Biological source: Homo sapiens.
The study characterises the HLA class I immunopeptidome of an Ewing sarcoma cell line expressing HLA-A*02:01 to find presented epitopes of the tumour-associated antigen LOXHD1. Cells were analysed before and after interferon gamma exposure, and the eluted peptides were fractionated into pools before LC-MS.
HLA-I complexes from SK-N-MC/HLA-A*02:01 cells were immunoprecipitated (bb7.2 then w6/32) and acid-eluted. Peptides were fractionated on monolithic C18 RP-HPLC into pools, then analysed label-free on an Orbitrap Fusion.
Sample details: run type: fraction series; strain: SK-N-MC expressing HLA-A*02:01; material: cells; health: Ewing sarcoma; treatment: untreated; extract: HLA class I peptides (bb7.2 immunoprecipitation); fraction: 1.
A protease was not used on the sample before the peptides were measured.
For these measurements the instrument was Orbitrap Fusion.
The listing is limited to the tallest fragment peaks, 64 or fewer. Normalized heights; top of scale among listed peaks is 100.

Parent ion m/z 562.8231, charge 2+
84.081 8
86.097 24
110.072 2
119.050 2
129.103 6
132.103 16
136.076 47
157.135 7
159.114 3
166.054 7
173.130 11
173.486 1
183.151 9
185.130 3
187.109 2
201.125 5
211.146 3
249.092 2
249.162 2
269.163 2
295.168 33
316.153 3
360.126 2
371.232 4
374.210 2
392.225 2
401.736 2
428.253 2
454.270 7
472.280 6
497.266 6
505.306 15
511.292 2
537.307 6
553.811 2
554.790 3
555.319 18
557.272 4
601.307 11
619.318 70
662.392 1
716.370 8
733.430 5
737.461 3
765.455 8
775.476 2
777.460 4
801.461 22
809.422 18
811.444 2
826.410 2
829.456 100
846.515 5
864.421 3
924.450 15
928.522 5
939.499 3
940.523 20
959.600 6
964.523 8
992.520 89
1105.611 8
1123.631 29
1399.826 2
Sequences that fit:
1) ALYSKGILLM(+15.99): 98%
Modifications: oxidation on M10
Error: +0.5 ppm
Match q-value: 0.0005
Organism: Homo sapiens
Neutral mass: 1123.632 Da
Order not fixed by the main ion series: A1-L2, S4-G6
Peak annotations:
- y1 +M(+15.99), 166.054
- y3 +LL, 392.225
- y4 +I, 505.306
- y7 +SKG, 777.460
- y8 +Y, 940.523
- b2 +AL, 185.130
- b7, 733.430
- b8 +L, 846.515
- b9 +L, 959.600
- a2, 157.135
- immonium K-NH3, 84.081
- immonium L/I, 86.097
- immonium Y, 136.076
Likely interfering peptide: KLETM(+15.99)PLYL (2+, m/z 562.31): y1 132.103, y2 295.168, b3 371.232, b4 472.280, b5 619.318, b6 716.370, b7 829.456, b8 992.520